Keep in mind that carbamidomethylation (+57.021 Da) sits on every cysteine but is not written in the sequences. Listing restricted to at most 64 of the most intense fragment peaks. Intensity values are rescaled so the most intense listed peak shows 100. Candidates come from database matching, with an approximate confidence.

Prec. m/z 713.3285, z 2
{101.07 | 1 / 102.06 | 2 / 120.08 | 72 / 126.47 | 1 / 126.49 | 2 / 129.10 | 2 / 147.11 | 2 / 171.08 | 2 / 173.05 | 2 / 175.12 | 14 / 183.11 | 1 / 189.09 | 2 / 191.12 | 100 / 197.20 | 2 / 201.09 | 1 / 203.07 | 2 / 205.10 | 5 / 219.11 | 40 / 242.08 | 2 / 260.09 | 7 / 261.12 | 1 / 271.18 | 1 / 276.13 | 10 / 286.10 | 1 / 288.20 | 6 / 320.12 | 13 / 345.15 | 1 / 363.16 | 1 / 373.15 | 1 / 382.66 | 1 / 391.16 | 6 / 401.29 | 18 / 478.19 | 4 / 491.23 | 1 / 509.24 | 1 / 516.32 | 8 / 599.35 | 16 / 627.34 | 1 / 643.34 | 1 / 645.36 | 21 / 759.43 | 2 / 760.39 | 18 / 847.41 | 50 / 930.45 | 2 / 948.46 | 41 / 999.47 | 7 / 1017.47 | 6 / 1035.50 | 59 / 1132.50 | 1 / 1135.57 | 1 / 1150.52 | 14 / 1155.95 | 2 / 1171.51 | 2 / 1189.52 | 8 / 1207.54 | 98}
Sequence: AFGDSTSDEDLLR
Confidence in the match: near certain
Calculated monoisotopic mass: 1424.6420 Da
Error: +0.3 ppm
Taxon: Sordaria macrospora
Measured neutral mass: 1424.642 Da
Order taken from the database: A1-F2
Assignments: imm E at 102.06 | imm F at 120.08 | ST-H2O internal at 171.08 | GD internal at 173.05 | y1 at 175.12 | ST internal at 189.09 | a2 at 191.12 | DS internal at 203.07 | FG internal at 205.10 | b2 at 219.11 | GDS-H2O internal at 242.08 | GDS internal at 260.09 | y2-NH3 at 271.18 | b3 at 276.13 | y2 at 288.20 | FGD internal at 320.12 | b4-H2O at 373.15 | b4 at 391.16 | y3 at 401.29 | b5 at 478.19 | y9-H2O++ at 509.24 | y4 at 516.32 | y5-H2O at 627.34 | y5 at 645.36 | y6 at 760.39 | y7 at 847.41 | y8-H2O at 930.45 | y8 at 948.46 | y9-H2O at 1017.47 | y9 at 1035.50 | y10 at 1150.52 | y11-H2O at 1189.52 | y11 at 1207.54

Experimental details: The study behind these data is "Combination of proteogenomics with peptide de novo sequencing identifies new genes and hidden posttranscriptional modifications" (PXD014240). In terms of species, the sample is from Sordaria macrospora. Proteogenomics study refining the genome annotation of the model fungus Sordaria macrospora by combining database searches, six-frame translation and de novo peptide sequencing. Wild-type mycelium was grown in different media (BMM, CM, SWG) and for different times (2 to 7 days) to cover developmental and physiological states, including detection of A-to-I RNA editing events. Sample conditions: strain: R19027 (wild type); genotype: wild type; genome: PRJNA391581; material: mycelium; time: 7 days; medium: BMM liquid medium; method: trypsin digestion, pH 8. Proteolytic enzyme: trypsin.